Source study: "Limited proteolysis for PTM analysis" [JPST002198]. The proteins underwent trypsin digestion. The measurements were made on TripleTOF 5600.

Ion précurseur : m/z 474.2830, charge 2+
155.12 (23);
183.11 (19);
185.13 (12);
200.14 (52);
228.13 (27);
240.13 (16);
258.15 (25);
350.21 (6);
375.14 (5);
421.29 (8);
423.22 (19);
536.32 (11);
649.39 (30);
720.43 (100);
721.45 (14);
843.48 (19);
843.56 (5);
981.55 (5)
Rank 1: NIALIFEK - probable, 90%
Error: +2.8 ppm; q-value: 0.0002; Organism: Escherichia coli
Labelled peaks: 423.22 -> y3+; 649.39 -> y5+; 720.43 -> y6+; 228.13 -> b2+; 258.15 -> y2-H2O+; 200.14 -> a2+